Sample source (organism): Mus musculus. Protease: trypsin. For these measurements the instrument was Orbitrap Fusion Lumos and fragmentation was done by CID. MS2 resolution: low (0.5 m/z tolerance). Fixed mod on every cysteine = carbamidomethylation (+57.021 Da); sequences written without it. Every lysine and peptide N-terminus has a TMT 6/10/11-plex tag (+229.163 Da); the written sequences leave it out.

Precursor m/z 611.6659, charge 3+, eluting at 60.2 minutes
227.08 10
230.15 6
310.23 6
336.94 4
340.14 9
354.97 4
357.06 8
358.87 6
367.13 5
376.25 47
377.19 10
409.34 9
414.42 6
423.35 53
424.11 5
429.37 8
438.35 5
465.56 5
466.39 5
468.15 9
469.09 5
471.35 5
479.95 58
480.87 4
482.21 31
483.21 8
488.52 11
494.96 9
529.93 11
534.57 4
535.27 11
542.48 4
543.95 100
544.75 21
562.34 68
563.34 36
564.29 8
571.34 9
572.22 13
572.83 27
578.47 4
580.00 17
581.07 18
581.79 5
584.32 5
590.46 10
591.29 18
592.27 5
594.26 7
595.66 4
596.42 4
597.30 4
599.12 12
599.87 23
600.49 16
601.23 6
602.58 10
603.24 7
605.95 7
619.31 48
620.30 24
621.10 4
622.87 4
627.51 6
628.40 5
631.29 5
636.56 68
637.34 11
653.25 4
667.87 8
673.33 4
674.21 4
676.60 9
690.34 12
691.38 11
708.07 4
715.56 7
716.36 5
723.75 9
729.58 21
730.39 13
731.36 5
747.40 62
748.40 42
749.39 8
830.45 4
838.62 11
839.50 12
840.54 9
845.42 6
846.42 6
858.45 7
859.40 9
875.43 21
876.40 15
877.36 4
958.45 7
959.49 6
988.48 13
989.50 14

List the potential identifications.
HDHPELQGQWK, probability 99%

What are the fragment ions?
mz,ion
543.95,b_7 2+
636.56,b_9 2+
562.34,y_2
747.40,y_4
479.95,b_6 2+
423.35,b_5 2+
619.31,b_3
376.25,y_1
482.21,b_2
620.30,b_3 isotope
875.43,y_5
729.58,b_10 2+
591.29,a_3
876.40,y_5 isotope
572.22,b_8 2+
988.48,y_6
690.34,y_3
377.19,y_1 isotope
494.96,y_6 2+
676.60,y_9 2+
483.21,b_2 isotope
958.45,b_6
845.42,b_5
601.23,b_3-H2O
438.35,y_5 2+
367.13,b_1
673.33,y_3-NH3

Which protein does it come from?
Odorant-binding protein 1b (Obp1b, A2AEP0), residues 20 to 30; the same sequence is also encoded elsewhere (other genes: 1).